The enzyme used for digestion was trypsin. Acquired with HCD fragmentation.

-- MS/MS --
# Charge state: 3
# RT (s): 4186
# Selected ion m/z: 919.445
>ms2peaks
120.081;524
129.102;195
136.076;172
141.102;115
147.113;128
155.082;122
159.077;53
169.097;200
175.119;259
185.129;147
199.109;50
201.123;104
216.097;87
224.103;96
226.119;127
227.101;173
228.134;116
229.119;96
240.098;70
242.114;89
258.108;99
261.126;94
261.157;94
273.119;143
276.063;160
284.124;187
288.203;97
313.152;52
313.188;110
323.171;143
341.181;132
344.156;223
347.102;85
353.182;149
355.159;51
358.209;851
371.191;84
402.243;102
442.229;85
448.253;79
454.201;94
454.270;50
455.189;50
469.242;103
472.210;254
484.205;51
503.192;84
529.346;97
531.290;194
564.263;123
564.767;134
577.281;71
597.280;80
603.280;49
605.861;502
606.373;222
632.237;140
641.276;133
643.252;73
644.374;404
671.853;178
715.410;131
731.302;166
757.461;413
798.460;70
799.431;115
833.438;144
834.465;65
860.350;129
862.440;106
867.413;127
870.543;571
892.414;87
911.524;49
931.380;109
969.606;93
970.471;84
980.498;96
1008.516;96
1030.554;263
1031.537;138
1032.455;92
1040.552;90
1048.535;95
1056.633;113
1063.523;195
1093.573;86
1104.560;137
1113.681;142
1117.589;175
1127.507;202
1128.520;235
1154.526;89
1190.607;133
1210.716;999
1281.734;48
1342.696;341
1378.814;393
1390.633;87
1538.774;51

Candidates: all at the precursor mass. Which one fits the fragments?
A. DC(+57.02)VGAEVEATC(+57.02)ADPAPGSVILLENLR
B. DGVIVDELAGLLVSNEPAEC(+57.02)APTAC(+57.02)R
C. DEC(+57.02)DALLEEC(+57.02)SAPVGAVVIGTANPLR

Answer: A

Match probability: 0.99
Ion assignments: y11 = 1210.716, y7 = 870.543, y11²⁺ = 605.861, y6 = 757.461, y5 = 644.374, y13 = 1378.814, y1 = 175.119, y4 = 531.290, internal-ADP = 284.124, b7 = 731.302, b2 = 276.063, internal-PAPG = 323.171, y10 = 1113.681, b6 = 632.237, internal-PGSV = 341.181, b8 = 860.350, internal-APG = 226.119, internal-VGA = 228.134, y9 = 1056.633, b9 = 931.380, y3 = 402.243, internal-GAE = 258.108, y2 = 288.203, internal-PGS-H2O = 224.103, y8 = 969.606, internal-PGS = 242.114, internal-C(+57.02)AD = 347.102, b5 = 503.192, internal-GAE-H2O = 240.098, internal-APGS = 313.152, internal-ADPA = 355.159, y12 = 1281.734